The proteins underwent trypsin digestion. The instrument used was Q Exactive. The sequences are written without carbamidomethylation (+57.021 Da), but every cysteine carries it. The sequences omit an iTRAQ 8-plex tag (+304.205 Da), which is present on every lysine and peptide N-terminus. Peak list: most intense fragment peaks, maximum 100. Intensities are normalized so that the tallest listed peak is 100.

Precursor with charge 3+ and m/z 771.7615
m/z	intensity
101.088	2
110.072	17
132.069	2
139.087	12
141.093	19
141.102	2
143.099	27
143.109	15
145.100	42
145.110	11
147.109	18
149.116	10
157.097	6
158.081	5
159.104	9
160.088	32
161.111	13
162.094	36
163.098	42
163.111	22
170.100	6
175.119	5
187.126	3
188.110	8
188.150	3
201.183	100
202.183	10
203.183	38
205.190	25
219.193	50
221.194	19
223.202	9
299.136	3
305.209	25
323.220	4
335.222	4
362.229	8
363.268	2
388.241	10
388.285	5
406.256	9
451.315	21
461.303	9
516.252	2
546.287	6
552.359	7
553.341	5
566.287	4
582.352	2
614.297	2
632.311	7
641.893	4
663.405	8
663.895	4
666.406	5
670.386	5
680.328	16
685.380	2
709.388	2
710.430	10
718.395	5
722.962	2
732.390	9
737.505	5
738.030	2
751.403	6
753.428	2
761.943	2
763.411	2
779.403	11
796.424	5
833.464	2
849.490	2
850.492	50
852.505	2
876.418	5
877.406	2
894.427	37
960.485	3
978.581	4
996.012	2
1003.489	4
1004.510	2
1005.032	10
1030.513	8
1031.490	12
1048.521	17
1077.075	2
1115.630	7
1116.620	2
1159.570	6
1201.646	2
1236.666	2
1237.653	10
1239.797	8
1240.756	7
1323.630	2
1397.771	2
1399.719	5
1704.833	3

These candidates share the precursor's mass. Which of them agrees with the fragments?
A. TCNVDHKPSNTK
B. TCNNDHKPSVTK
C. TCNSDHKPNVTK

A, TCNVDHKPSNTK. In terms of matched b and y ions, the counts are 15 for A, 5 for B and 5 for C.

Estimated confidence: 99%
Marked peaks:
110.072 → imm(H)
305.209 → intact tag
406.256 → b1
451.315 → y1
516.252 → b6(2+)
552.359 → y2
566.287 → b2
641.893 → y6(2+)
666.406 → y3
680.328 → b3
710.430 → y7(2+)
732.390 → b7(2+)
751.403 → a4
753.428 → y4
779.403 → b4
833.464 → y5-NH3
850.492 → y5
876.418 → b5-H2O
877.406 → b5-NH3
894.427 → b5
1003.489 → a6
1031.490 → b6